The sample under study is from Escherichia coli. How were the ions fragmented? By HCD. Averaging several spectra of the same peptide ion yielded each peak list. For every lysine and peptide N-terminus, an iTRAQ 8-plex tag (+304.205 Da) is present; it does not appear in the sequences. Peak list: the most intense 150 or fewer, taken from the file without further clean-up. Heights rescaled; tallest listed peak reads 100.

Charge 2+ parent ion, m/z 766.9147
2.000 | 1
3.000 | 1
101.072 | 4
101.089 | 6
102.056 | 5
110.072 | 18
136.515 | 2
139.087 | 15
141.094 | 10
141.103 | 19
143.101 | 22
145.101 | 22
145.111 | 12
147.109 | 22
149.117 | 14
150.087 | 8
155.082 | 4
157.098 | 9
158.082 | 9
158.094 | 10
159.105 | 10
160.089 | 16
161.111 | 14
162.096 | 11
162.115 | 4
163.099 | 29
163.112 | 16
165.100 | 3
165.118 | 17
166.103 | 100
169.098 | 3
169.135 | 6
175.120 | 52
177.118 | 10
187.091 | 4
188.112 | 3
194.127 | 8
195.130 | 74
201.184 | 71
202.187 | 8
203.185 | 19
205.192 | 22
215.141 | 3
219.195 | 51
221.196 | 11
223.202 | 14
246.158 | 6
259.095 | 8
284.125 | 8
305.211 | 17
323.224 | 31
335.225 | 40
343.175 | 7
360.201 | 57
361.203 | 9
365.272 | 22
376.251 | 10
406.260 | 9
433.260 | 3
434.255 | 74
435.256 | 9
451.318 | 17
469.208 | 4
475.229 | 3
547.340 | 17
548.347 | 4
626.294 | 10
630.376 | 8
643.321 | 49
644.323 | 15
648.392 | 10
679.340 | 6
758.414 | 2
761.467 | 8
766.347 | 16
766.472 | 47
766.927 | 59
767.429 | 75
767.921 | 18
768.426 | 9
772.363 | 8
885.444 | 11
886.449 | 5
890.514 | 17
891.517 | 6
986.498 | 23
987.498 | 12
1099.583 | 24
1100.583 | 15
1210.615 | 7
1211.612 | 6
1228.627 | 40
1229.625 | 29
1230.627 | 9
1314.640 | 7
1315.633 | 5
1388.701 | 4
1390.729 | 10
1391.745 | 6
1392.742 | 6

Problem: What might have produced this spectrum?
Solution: EITLEPADNAR 0.99

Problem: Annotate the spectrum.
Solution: imm. E (102.056) | y1-17 (158.094) | y1 (175.120) | y2 (246.158) | int(PAD) (284.125) | cleaved tag (305.211) | y3-17 (343.175) | y3 (360.201) | y3 iso1 (361.203) | a1 (406.260) | b1 (434.255) | b1 iso1 (435.256) | int(PADNA) (469.208) | y4 (475.229) | b2 (547.340) | b2 iso1 (548.347) | y6-17 (626.294) | b3-18 (630.376) | y6 (643.321) | y6 iso1 (644.323) | b3 (648.392) | precursor-17^2+ (758.414) | precursor^2+ (766.927) | precursor^2+ iso1 (767.429) | precursor^2+ iso2 (767.921) | precursor^2+ iso3 (768.426) | y7 (772.363) | y8 (885.444) | y8 iso1 (886.449) | b5 (890.514) | b5 iso1 (891.517) | y9 (986.498) | y9 iso1 (987.498) | y10 (1099.583) | y10 iso1 (1100.583)

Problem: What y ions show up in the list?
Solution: y1, y2, y3, y4, y6, y7, y8, y9 and y10.

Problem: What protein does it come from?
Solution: PhoH-like protein (ybeZ, P0A9K3), residues 7 to 17.